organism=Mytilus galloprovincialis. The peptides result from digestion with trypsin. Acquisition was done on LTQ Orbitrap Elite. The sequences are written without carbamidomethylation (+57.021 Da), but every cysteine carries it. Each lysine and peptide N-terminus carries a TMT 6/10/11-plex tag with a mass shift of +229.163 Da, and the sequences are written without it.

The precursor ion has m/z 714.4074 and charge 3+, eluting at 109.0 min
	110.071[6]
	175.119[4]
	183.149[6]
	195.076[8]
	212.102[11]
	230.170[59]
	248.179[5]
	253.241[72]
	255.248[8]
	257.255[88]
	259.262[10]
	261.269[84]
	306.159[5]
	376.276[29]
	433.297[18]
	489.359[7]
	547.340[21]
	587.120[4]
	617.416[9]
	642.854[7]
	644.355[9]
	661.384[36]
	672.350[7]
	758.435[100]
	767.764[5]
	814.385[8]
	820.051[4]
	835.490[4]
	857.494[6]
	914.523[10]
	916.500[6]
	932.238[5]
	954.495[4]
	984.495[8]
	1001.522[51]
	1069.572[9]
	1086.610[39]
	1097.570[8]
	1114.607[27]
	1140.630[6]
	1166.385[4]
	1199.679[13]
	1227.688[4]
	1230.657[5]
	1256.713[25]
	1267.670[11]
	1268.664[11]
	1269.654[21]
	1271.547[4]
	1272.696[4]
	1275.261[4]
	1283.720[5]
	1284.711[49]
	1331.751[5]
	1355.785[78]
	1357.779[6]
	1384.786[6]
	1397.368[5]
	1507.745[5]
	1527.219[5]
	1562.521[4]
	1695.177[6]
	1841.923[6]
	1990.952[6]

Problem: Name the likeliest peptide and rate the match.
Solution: {"SRDEGGIGILGVPNNGK": 0.99}

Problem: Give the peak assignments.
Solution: whole tag = 230.17, y_1 = 376.28, y_2 = 433.30, y_3 = 547.34, b_11²⁺ = 642.85, y_4-NH3 = 644.36, y_4 = 661.38, y_5 = 758.44, b_6-NH3 = 814.39, y_7 = 914.52, b_8-NH3 = 984.50, b_8 = 1001.52, a_9 = 1086.61, b_9-NH3 = 1097.57, b_9 = 1114.61, b_10 = 1227.69, a_11 = 1256.71, b_11 = 1284.71

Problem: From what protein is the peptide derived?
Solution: Arachidonate 5-lipoxygenase (MGAL_10B037563, A0A8B6EVT8), residues 501 to 517.